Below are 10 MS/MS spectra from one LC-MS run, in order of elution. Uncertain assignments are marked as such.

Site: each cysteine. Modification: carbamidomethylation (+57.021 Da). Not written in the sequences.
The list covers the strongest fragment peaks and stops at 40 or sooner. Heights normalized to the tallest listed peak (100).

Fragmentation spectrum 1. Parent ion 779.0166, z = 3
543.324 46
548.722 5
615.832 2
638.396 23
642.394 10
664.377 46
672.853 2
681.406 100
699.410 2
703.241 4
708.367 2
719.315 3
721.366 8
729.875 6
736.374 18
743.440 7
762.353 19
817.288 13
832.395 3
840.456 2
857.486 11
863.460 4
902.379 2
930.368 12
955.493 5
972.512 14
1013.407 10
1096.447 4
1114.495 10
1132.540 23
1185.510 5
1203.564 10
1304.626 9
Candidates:
- TRS(+79.97)YDNLTTACDNTVPLASR - 0.80
- T(+79.97)RSYDNLTTACDNTVPLASR - 0.15
The fragments leave the site open.
Assignments (first sequence): 543.324 y5, 642.394 y6, 743.440 y7, 857.486 y8, 972.512 y9, 1132.540 y10, 1203.564 y11, 1304.626 y12, 703.241 b5, 817.288 b6, 930.368 b7, 840.456 y8-17, 955.493 y9-17, 719.315 b6-98, 832.395 b7-98, 1013.407 b8-18, 902.379 a7

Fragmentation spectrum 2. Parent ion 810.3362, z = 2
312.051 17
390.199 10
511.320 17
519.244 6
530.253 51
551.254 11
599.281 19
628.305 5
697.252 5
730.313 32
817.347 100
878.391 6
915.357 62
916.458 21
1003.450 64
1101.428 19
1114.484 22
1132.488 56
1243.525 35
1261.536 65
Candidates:
- FLEESVSMS(+79.97)PEER - 0.99
Chemical formula: C65H103N16O28PS
Mass error: -0.5 ppm
Assignments: 530.253 y4, 697.252 y5, 1101.428 y9, 390.199 b3, 519.244 b4, 599.281 y5-98, 730.313 y6-98, 817.347 y7-98, 1003.450 y9-98, 1132.488 y10-98, 1261.536 y11-98

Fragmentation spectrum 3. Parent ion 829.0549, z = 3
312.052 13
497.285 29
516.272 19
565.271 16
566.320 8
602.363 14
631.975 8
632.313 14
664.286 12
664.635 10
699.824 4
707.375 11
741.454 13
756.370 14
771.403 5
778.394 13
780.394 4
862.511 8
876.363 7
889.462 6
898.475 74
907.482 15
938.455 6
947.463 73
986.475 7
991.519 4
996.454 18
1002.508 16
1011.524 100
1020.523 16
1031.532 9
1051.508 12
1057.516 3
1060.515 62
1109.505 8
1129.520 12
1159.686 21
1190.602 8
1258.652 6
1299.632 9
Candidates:
- APVPEPGLDLSLS(+79.97)PRPDS(+79.97)PQPR - 0.80
- APVPEPGLDLS(+79.97)LSPRPDS(+79.97)PQPR - 0.10
The fragments leave the site open.
Assignments (first sequence): 497.285 y4, 664.286 y5, 876.363 y7, 1129.520 y9, 996.454 y17^2, 1109.505 y19^2, 778.394 y7-98, 1031.532 y9-98, 516.272 y9-98^2, 756.370 y13-98^2, 947.463 y17-98^2, 1060.515 y19-98^2

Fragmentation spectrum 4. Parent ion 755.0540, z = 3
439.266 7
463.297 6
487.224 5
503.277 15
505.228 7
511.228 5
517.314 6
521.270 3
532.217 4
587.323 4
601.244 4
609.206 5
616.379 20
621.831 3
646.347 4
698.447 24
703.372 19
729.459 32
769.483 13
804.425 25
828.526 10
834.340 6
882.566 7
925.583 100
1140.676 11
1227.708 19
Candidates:
- FAQSAPGS(+79.97)PLSSQPVLITVQR - 0.65
- FAQS(+79.97)APGSPLSSQPVLITVQR - 0.25
The fragments leave the site open.
Assignments (first sequence): 616.379 y5, 729.459 y6, 828.526 y7, 925.583 y8, 463.297 y8^2, 1140.676 y10, 1227.708 y11, 532.217 int. PGS(+79.97)PL

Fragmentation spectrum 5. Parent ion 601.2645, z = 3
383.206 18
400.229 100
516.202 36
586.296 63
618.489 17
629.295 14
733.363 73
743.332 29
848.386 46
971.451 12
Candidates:
- S(+79.97)PGEYINIDFGEPGAR - 0.90
Chemical formula: C76H113N20O29P
Mass error: -0.2 ppm
Assignments: 400.229 y4, 586.296 y6, 733.363 y7, 848.386 y8, 383.206 y4-17, 516.202 b5-98, 629.295 b6-98, 743.332 b7-98, 971.451 b9-98

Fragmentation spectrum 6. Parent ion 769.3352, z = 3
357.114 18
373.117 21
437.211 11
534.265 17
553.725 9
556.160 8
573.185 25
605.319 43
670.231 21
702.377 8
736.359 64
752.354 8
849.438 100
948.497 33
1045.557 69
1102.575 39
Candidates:
- (-17.03)-QM(+15.99)NMS(+79.97)PPPGNAGPVIMSIEEK - 0.85
Chemical formula: C94H153N24O35PS3
Mass error: +0.3 ppm
Assignments: 605.319 y5, 736.359 y6, 849.438 y7, 948.497 y8, 1045.557 y9, 1102.575 y10, 373.117 b3, 573.185 b5-98, 670.231 b6-98, 437.211 int. PPGNA, 534.265 int. PPPGNA

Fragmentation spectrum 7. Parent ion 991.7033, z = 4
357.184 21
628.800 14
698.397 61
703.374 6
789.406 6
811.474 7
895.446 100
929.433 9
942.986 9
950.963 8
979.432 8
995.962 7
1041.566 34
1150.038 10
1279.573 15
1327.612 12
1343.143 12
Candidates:
- LQDISELLATGAGLS(+79.97)ES(+79.97)EAEPDGDHNITELPQAVAGR - 0.15
- LQDIS(+79.97)ELLATGAGLSES(+79.97)EAEPDGDHNITELPQAVAGR - 0.15
- LQDIS(+79.97)ELLATGAGLS(+79.97)ESEAEPDGDHNITELPQAVAGR - 0.10
- LQDISELLAT(+79.97)GAGLSES(+79.97)EAEPDGDHNITELPQAVAGR - 0.05
The fragments leave the site open.
Assignments (first sequence): 698.397 y7, 811.474 y8, 1041.566 y10, 703.374 y13^2, 789.406 y15^2, 895.446 y17^2, 357.184 b3, 950.963 y18-18^2, 1327.612 y25-98^2

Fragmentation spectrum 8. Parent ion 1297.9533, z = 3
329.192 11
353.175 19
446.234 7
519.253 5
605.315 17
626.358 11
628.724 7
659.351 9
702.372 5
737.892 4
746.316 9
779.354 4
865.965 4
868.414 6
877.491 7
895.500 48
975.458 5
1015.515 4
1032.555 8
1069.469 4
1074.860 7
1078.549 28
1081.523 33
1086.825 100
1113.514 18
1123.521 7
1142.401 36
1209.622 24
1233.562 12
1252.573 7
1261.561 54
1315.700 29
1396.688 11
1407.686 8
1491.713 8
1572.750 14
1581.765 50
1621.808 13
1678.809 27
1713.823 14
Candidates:
- QIQPS(+79.97)PPWSYDQSYQYLGSIASPSVHPATPISPGR - 0.20
- QIQPSPPWSY(+79.97)DQSYQYLGSIASPSVHPATPISPGR - 0.10
- QIQPSPPWSYDQSYQY(+79.97)LGSIASPSVHPATPISPGR - 0.10
- QIQPSPPWSYDQSY(+79.97)QYLGSIASPSVHPATPISPGR - 0.10
The fragments leave the site open.
Assignments (first sequence): 329.192 y3, 626.358 y6, 895.500 y9, 1032.555 y10, 1315.700 y13, 865.965 y18^2, 877.491 y9-18, 1015.515 y10-17, 1572.750 y29-17^2, 353.175 b3-17, 746.316 int. PPWSYD

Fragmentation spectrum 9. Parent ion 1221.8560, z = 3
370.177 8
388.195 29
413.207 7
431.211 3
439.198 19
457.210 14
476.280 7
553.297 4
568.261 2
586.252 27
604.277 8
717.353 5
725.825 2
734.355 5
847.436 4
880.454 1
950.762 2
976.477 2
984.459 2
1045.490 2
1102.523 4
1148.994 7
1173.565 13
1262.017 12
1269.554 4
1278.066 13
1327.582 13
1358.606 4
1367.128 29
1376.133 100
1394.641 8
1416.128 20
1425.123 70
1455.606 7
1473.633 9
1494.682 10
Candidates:
- (+42.01)-MITSELPVLQDSTNETTAHS(+79.97)DAGS(+79.97)ELEETEVK - 0.25
- (+42.01)-MITSELPVLQDS(+79.97)TNETTAHSDAGS(+79.97)ELEETEVK - 0.20
- (+42.01)-MITSELPVLQDSTNETT(+79.97)AHSDAGS(+79.97)ELEETEVK - 0.10
- (+42.01)-MITSELPVLQDST(+79.97)NETTAHSDAGS(+79.97)ELEETEVK - 0.10
The fragments leave the site open.
Assignments (first sequence): 476.280 y4, 734.355 y6, 847.436 y7, 976.477 y8, 388.195 b3, 717.353 b6, 1045.490 y9-98, 1102.523 y10-98, 1173.565 y11-98, 1455.606 y13-98, 1148.994 y21-98^2, 1425.123 y26-98^2, 370.177 b3-18, 457.210 b4-18, 586.252 b5-18, 553.297 int. PVLQD

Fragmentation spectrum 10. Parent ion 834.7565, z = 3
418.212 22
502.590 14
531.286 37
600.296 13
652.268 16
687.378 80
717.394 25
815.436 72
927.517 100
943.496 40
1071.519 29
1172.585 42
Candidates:
- FATLTELVEYYTQQQGVLQDR - 0.90
Chemical formula: C112H172N28O37
Mass error: +1.5 ppm
Assignments: 531.286 y4, 687.378 y6, 815.436 y7, 943.496 y8, 1172.585 y10

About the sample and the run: The sample was obtained from Homo sapiens. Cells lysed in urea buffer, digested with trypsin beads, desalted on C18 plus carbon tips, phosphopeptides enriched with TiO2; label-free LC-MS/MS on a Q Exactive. Sample details: strain: P31/FUJ; material: acute myeloid leukaemia cell line cells; health: acute myeloid leukaemia; treatment: cytarabine; dose: 2 µM; time: 24 h; extract: phosphopeptide enrichment (TiO2). Proteolytic enzyme: trypsin. MS used: Q Exactive.